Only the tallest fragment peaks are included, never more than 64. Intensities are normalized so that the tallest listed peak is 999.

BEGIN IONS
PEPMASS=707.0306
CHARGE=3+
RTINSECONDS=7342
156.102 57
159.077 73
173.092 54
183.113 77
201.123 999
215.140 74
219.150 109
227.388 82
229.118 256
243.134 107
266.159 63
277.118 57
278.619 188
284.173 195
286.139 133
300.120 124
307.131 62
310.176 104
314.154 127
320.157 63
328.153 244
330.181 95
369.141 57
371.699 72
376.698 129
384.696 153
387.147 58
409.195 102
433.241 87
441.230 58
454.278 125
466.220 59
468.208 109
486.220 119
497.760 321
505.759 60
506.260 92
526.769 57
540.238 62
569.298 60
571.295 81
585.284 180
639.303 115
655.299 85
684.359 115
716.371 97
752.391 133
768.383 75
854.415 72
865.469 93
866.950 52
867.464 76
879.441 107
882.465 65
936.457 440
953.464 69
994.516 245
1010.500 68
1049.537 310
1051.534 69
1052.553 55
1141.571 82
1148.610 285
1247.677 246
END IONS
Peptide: DIGTPSDSVVVLGYFDGIHK (confidence 0.99)
PTMs: none; Formula: C96H147N23O31; Monoisotopic mass: 2118.0633 Da; Cleavages seen: 12 of 19; Residues whose order the peaks leave open: D1-I2, P5-V9, G17-I18, H19-K20
Peak identities: internal-GT 159.077, a2 201.123, b2 229.118, y2-H2O 266.159, y2 284.173, b3 286.139, internal-PSD 300.120, internal-VLGY 433.241, y4 454.278, internal-PSDSV 486.220, y5 569.298, internal-PSDSVV 585.284, y6 716.371, y16 2+ 866.950, y7 879.441, y8 936.457, b10-H2O 953.464, y9 1049.537, y10 1148.610, y11 1247.677

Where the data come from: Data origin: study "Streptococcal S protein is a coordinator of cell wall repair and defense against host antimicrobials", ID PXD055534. The sample derives from Streptococcus pneumoniae D39. Recorded for this sample: strain: D39; material: cell lysate; medium: C+Y medium; time: exponential phase (OD600 0.2); extract: GFP-Trap pull-down. Cleaved with trypsin. The experiment used Orbitrap Exploris 480 as its mass spectrometer.